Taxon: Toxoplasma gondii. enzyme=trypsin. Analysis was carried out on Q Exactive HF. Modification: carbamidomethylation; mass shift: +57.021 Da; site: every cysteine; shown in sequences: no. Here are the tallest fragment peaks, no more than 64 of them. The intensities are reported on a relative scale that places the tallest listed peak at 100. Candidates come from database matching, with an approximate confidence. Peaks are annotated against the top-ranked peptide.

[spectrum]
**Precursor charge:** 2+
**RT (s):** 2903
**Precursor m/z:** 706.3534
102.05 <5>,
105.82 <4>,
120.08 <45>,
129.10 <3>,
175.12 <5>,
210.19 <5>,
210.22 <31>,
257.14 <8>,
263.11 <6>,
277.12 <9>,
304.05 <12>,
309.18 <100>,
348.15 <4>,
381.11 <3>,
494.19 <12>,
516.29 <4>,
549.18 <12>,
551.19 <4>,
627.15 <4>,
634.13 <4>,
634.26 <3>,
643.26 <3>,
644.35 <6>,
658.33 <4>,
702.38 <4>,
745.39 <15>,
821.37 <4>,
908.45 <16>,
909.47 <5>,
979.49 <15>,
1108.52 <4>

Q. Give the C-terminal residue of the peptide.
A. Arginine, written R.

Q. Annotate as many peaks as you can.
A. {"y1 +R": 175.12, "y4 +NNL": 516.29, "y5 +Q": 644.35, "y6 +T": 745.39, "y7 +Y": 908.45, "y8 +A": 979.49, "a2": 129.10, "int. FEA": 348.15, "imm E": 102.05, "imm F": 120.08}

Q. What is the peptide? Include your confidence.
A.
1. GVFEAYTQNNLR, probability 99%

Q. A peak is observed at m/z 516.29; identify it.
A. m/z: 516.29 | Ion: y4 | Description: the last 4 residues (NNLR), charge 1+

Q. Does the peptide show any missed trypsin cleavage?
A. No site was missed.